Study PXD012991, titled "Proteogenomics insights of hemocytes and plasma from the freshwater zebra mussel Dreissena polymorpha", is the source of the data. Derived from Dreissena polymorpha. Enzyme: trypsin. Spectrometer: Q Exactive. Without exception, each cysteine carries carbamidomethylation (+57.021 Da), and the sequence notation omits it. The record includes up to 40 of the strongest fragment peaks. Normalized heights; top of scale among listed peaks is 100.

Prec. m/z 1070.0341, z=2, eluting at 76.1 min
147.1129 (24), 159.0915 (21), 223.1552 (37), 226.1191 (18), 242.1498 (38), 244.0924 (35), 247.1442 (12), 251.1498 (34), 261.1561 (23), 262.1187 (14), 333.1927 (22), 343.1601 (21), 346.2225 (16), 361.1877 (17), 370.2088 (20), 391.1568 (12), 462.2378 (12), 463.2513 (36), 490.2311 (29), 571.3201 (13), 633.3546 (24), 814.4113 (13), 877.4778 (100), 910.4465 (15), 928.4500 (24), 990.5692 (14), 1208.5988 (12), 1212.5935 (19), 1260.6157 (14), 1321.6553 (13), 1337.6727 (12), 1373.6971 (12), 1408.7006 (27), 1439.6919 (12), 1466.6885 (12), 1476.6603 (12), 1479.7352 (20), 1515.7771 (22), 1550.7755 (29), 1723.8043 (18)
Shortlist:
1. VFNEVAASTDDIPFGITTNK (0.99)
Modifications: none | Formula: C95H147N23O33 | Monoisotopic mass: 2138.0532 Da | Precursor error: +0.2 ppm | Intensity explained: 58% | Bond coverage: 13 of 19 | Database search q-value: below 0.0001 | Protein match: Protein disulfide-isomerase (DPMN_032325, A0A9D4M3R1) | Location: 168-187 | Measured neutral mass: 2138.054 Da
Identified fragments: 147.1129 is y1, 261.1561 is y2, 463.2513 is y4, 633.3546 is y6, 877.4778 is y8, 990.5692 is y9, 1321.6553 is y12, 1408.7006 is y13, 1479.7352 is y14, 1550.7755 is y15, 247.1442 is b2, 361.1877 is b3, 490.2311 is b4, 333.1927 is a3, 462.2378 is a4, 242.1498 is VAA internal, 244.0924 is NE internal, 262.1187 is FN internal, 343.1601 is NEV internal